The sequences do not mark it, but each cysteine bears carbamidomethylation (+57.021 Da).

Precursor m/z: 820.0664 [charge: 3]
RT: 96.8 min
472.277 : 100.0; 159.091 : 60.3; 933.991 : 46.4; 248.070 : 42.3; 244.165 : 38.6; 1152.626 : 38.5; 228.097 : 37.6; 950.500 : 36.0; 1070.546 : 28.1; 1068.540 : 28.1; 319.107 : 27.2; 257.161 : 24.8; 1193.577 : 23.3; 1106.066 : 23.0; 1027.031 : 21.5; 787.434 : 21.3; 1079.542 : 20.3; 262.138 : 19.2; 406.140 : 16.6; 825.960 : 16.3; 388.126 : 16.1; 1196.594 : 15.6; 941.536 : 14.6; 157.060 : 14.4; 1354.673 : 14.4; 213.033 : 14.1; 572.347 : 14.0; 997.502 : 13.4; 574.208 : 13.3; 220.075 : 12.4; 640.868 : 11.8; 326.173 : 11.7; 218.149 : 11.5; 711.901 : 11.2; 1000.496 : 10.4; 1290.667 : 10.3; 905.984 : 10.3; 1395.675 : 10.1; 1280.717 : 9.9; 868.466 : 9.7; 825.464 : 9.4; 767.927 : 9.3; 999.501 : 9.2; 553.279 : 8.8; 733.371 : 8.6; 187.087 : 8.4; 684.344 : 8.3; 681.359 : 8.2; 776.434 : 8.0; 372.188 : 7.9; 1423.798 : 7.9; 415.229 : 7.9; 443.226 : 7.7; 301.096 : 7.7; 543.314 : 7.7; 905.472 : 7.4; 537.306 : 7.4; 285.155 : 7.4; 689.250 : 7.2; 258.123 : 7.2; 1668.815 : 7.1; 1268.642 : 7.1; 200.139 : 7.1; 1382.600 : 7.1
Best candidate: SCASWGCVQAAKPNPTTAVPIDK (0.99)
PTMs: only the fixed ones
Elemental formula: C105H168N30O34S2
Monoisotopic mass: 2457.1781 Da
Intensity explained: 52%
Protein match: Hydrogenase small subunit (mbhS1, O66894)
Termini: one end was not made by the enzyme
Order not fixed by the main ion series: S1-C2, V8-Q9, P13-N14, P15-V19, P20-I21, D22-K23
Annotated peaks:
159.091,imm. W
200.139,int AK
220.075,a2
248.070,b2
262.138,y2
301.096,b3-H2O
319.107,b3
326.173,int PID
388.126,b4-H2O
406.140,b4
472.277,y4
574.208,b5-H2O
640.868,y12++
711.901,y14++
825.464,y16++
825.960,y16++ iso1
905.472,y17++
933.991,y18++
941.536,y9
1027.031,y19++
1070.546,y20++
1106.066,y21++
1152.626,y11
1280.717,y12

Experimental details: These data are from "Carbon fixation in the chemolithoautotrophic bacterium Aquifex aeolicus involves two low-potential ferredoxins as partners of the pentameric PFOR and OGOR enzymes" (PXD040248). Species: Aquifex aeolicus. Sample conditions: strain: VF5; material: cells; medium: SME mineral medium with thiosulfate under H2/CO2; time: late exponential phase; extract: total protein extract (5% SDS), S-Trap digestion. Digestion protease: trypsin. Tandem mass spectra were obtained on Q Exactive by means of HCD fragmentation.